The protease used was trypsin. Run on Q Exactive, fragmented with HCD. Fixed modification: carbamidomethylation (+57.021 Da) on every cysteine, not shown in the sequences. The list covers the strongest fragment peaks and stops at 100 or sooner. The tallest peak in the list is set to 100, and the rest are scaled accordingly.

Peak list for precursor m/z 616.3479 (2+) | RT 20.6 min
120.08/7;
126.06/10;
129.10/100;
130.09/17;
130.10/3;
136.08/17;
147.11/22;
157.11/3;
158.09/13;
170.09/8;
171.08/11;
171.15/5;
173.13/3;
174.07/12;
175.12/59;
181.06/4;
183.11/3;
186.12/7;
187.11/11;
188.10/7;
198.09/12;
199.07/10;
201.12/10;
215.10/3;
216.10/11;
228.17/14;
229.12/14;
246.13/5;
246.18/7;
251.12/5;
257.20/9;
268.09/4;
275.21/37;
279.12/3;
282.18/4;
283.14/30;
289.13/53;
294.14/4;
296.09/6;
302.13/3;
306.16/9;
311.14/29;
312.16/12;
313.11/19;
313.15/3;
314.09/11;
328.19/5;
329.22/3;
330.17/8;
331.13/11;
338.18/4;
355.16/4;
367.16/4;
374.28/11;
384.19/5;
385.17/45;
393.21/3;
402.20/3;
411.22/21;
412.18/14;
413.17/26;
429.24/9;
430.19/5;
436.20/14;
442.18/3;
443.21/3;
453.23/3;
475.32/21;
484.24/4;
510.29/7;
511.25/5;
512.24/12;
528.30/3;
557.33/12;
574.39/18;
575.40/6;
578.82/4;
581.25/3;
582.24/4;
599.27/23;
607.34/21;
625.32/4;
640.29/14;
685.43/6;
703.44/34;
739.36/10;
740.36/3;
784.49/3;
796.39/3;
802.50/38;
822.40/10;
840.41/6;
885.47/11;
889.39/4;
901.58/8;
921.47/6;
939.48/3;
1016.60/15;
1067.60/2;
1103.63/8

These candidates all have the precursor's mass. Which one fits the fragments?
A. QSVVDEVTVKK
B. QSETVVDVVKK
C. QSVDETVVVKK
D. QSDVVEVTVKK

Candidate D. Counting the matched b and y ions gives 9 for A, 6 for B, 8 for C and 13 for D.

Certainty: confident
Assigned peaks:
129.10 → y1-H2O
130.09 → y1-NH3
147.11 → y1
188.10 → a2
198.09 → b2-H2O
199.07 → b2-NH3
216.10 → b2
257.20 → y2-H2O
275.21 → y2
302.13 → internal-SDV
312.16 → internal-EVT-H2O
313.11 → b3-H2O
314.09 → b3-NH3
328.19 → internal-VVE
329.22 → internal-TVK
330.17 → internal-EVT
331.13 → b3
374.28 → y3
402.20 → a4
412.18 → b4-H2O
413.17 → b4-NH3
429.24 → internal-VEVT
430.19 → b4
443.21 → internal-DVVE
475.32 → y4
511.25 → b5-H2O
512.24 → b5-NH3
574.39 → y5
607.34 → precursor-H2O(2+)
640.29 → b6-H2O
685.43 → y6-H2O
703.44 → y6
739.36 → b7-H2O
784.49 → y7-H2O
802.50 → y7
840.41 → b8-H2O
901.58 → y8
939.48 → b9-H2O
1016.60 → y9
1103.63 → y10